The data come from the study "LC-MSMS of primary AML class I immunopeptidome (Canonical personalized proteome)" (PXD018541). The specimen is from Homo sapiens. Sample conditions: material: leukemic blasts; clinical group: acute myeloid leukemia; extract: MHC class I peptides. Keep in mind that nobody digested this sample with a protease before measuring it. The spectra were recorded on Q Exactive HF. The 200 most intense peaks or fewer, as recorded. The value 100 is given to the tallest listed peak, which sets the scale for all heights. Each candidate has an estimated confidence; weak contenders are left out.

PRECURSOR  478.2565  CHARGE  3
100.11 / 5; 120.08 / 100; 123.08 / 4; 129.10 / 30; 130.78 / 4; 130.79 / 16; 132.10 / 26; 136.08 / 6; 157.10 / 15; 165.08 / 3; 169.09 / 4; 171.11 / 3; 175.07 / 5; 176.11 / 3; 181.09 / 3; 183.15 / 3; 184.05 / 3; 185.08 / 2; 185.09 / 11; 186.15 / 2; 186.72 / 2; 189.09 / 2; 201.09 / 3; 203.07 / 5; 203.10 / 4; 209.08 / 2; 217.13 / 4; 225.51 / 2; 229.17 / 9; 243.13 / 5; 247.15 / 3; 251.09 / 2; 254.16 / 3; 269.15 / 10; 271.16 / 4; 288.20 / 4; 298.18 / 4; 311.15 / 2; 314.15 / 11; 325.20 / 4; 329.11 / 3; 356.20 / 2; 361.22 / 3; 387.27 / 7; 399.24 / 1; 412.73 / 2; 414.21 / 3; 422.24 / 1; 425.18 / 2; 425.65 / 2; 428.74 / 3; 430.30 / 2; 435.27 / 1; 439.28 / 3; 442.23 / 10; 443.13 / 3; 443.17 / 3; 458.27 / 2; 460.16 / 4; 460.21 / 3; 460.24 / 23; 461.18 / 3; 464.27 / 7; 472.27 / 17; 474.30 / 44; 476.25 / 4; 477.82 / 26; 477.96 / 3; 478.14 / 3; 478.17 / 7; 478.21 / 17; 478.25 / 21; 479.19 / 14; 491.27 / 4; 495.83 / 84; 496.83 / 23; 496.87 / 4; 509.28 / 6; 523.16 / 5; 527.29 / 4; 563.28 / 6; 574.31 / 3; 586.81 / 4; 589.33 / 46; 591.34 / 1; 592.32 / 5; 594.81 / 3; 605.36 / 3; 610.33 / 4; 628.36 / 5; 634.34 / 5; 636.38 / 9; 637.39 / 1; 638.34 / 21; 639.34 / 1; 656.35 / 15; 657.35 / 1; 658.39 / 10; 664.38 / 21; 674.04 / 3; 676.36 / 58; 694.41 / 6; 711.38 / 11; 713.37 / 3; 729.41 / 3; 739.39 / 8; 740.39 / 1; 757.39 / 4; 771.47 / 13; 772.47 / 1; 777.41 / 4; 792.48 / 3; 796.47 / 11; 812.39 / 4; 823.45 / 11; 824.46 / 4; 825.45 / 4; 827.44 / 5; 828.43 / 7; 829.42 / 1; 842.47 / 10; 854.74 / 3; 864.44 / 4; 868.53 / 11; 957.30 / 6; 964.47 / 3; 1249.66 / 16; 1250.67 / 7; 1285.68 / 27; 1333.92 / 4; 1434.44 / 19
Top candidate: TFQVLSTFMFVL
ID confidence: fairly confident
PTMs: none; Elemental formula: C70H105N13O17S; Calculated mass: 1431.7472 Da; Bond coverage: 6 of 11; Protein match: Monocarboxylate transporter 8 (SLC16A2, P36021); Residues: 262-273; Organism: Homo sapiens; Precursor neutral mass: 1431.748 Da; Order not shown by the fragments: T1-V4, M9-V11
Identified fragments: y1 at 132.10, y4 at 509.28, y5 at 656.35, y6 at 757.39, b4 at 476.25, b5 at 589.33, b6 at 676.36, b7 at 777.41, y6-H2O at 739.39, prec 3+ at 478.25, F immonium at 120.08, y5 M+1 at 657.35, y6-H2O M+1 at 740.39